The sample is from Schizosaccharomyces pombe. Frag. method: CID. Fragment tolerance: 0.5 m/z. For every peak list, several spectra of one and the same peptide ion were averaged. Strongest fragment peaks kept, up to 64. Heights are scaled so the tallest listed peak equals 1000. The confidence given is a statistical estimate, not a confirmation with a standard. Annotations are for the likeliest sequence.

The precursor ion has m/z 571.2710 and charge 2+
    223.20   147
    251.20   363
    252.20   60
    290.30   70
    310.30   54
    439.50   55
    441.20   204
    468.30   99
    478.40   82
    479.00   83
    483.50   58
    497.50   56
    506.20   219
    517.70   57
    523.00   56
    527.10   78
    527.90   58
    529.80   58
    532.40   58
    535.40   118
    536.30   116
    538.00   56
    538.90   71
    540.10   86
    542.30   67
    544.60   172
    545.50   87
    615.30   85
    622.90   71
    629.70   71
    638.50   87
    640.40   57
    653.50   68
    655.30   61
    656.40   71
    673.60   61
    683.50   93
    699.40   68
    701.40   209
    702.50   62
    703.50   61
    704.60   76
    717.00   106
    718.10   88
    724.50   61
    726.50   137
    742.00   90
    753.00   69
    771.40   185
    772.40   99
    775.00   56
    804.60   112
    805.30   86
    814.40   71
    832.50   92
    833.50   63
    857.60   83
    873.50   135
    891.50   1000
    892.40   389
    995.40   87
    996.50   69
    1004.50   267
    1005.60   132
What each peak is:
y(7)	891.50
y(7) 13C	892.40
b(2)	251.20
y(8)	1004.50
b(6)	701.40
y(3)	441.20
a(2)	223.20
y(8) 13C	1005.60
b(7)	832.50
b(8)	995.40
b(7)-H2O	814.40
b(8) 13C	996.50
b(7) 13C	833.50
b(6) 13C	702.50
Assignment: HLSTFDMYK - confident, 99%
PTMs: none
Calculated mass: 1140.5274 Da
Explained intensity: 43%
Bonds covered: 5 of 8